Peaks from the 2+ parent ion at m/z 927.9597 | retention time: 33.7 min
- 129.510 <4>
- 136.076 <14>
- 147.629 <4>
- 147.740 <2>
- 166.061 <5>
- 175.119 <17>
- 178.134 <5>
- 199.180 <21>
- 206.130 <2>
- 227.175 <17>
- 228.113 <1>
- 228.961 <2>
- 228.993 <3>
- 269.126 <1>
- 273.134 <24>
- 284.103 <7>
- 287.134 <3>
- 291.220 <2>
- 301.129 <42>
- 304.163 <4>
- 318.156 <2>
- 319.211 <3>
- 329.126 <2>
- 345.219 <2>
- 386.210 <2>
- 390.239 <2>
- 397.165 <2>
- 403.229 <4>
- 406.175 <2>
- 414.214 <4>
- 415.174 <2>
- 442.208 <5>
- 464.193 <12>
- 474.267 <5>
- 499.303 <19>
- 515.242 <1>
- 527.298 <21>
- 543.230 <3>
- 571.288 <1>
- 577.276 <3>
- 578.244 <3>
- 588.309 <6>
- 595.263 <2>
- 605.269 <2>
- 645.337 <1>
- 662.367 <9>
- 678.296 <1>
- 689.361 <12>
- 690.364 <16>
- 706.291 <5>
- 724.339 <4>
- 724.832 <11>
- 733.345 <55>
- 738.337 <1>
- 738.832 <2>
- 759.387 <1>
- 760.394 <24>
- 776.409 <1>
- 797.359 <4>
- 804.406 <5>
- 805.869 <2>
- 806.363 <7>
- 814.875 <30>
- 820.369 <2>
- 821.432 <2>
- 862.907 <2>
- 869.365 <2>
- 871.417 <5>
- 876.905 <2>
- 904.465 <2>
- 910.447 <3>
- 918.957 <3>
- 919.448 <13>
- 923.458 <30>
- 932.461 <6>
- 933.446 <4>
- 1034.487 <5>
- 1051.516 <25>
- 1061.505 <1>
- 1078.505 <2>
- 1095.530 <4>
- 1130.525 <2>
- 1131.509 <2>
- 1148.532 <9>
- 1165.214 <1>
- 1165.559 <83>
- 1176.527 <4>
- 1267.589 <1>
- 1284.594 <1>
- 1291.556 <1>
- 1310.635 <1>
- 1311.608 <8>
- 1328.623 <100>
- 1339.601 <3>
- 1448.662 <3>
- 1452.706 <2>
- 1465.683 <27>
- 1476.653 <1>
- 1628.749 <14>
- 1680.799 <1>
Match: LIYHYNQYATNAVER (confidence 0.99)
PTMs: none | Bonds covered: 14 of 14 | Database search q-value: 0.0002 | Measured neutral mass: 1853.905 Da
Explained peaks:
- imm(Y), 136.08
- y1, 175.12
- a2, 199.18
- b2, 227.18
- internal-YH-CO, 273.13
- y2-NH3, 287.13
- internal-YH, 301.13
- y2, 304.16
- b3, 390.24
- y3, 403.23
- internal-YNQ, 406.18
- internal-IYH, 414.21
- internal-HYN, 415.17
- internal-YHY, 464.19
- y4, 474.27
- a4, 499.30
- b4, 527.30
- internal-HYNQ, 543.23
- y5-NH3, 571.29
- internal-IYHY, 577.28
- y5, 588.31
- a5, 662.37
- y6, 689.36
- b5, 690.36
- y12-H2O 2+, 724.34
- y12-NH3 2+, 724.83
- y12 2+, 733.35
- y7, 760.39
- a6, 776.41
- b6, 804.41
- y13-H2O 2+, 805.87
- y13-NH3 2+, 806.36
- y13 2+, 814.88
- y14-NH3 2+, 862.91
- y14 2+, 871.42
- a7, 904.47
- parent-H2O 2+, 918.96
- parent-NH3 2+, 919.45
- y8, 923.46
- b7, 932.46
- y9-NH3, 1034.49
- y9, 1051.52
- b8-NH3, 1078.51
- b8, 1095.53
- y10, 1165.56
- y11, 1328.62
- y12-NH3, 1448.66
- y12, 1465.68
- y13, 1628.75
- b14, 1680.80

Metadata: Sample details: organism: Metallosphaera javensis and Candidatus Micrarchaeota ARM-1; material: whole cells; treatment: co-culture with symbiont ARM-1. The digest was prepared with trypsin. Run on Orbitrap Exploris 480, fragmented with HCD.